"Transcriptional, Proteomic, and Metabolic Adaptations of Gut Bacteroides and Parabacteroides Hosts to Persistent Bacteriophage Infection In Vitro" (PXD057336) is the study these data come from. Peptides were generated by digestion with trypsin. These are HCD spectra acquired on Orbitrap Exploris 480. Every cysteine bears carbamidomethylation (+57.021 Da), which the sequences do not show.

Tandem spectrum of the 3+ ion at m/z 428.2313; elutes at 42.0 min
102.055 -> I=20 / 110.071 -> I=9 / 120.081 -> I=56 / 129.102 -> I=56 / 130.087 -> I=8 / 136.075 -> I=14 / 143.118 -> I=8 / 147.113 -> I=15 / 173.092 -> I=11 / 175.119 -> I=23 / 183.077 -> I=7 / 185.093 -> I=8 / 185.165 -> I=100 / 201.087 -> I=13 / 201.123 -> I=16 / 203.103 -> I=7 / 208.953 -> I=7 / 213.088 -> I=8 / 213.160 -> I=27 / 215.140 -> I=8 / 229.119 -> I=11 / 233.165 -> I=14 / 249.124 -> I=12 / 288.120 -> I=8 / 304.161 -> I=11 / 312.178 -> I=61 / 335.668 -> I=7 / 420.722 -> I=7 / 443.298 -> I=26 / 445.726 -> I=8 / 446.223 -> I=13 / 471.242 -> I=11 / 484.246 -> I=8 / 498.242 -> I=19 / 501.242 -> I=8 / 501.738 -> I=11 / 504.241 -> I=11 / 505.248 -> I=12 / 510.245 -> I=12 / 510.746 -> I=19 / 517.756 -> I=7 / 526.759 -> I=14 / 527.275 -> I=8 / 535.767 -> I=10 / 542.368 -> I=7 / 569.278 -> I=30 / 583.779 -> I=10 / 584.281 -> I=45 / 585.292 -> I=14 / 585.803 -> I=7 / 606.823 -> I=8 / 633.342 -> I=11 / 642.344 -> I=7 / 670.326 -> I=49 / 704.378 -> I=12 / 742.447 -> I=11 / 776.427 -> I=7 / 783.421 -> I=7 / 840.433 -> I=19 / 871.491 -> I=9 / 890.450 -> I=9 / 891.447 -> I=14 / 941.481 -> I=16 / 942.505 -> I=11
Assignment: IVETGLTAADHR
Assignment confidence: secure
Molecular formula: C54H91N17O19
Calculated mass: 1281.6677 Da
Mass error: +3.4 ppm
Intensity explained: 45%
Cleavages seen: 8 of 11
Measured neutral mass: 1281.672 Da
Residues the ladder does not order: I1-V2, G5-L6, A9-D10
Identified fragments: 185.165 -> a2; 312.178 -> y2; 670.326 -> y6; 569.278 -> y5; 213.160 -> b2; 175.119 -> y1; 102.055 -> immonium E; 498.242 -> y4; 840.433 -> y8; 201.123 -> internal VE-CO; 941.481 -> y9; 526.759 -> y10-H2O++; 229.119 -> internal VE; 173.092 -> internal TA; 471.242 -> y9++; 535.767 -> y10++; 110.071 -> immonium H; 288.120 -> internal ETG; 215.140 -> internal LT; 335.668 -> y6++; 420.722 -> y8++